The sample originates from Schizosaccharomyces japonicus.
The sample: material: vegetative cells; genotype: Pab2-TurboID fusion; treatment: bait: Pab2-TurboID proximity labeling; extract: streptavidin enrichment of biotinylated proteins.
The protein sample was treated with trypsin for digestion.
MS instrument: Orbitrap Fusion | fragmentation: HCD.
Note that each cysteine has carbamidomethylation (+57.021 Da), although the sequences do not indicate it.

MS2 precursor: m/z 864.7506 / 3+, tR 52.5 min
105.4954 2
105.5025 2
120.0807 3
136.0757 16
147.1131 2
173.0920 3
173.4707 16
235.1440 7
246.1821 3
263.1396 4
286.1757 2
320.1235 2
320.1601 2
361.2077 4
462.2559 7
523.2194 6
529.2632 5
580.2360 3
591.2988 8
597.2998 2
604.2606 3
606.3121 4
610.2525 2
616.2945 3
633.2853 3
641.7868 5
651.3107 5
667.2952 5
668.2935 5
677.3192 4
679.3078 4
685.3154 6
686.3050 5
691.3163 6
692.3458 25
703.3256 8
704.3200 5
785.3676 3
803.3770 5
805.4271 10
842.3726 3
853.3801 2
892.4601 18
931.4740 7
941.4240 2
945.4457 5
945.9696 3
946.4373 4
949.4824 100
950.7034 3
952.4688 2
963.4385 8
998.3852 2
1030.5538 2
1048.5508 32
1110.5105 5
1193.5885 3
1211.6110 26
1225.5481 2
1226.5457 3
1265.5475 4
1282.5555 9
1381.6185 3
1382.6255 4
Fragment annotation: 147.1131: y1, 246.1821: y2, 361.2077: y3, 462.2559: y4, 591.2988: y5, 692.3458: y6, 805.4271: y7, 892.4601: y8, 949.4824: y9, 1048.5508: y10, 1211.6110: y11, 606.3121: y11++, 173.0920: b2, 286.1757: b3, 529.2632: b5, 616.2945: b6, 703.3256: b7, 963.4385: b9, 1110.5105: b10, 1225.5481: b11, 1282.5555: b12, 1381.6185: b13, 931.4740: y9-H2O, 597.2998: y11-H2O++, 685.3154: b7-H2O, 686.3050: b7-NH3, 235.1440: int VY-CO, 263.1396: int VY, 320.1235: int FDG, 320.1601: int GVY, 523.2194: int PYFD, 580.2360: int PYFDG, 679.3078: int PYFDGV, 120.0807: imm(F), 136.0757: imm(Y), 1226.5457: b11 isotope, 1382.6255: b13 isotope
What it could be:
1. TAINESSPYFDGVYVGSLTETDVK: firm
Theoretical neutral mass: 2591.2279 Da; Error: +0.8 ppm; Protein match: Pyruvate decarboxylase (SJAG_04842, B6K7W8); Residues: 254-277; Organism: Schizosaccharomyces japonicus; Measured neutral mass: 2591.230 Da; Stretches of unproven order: T1-A2, N4-E5, P8-Y9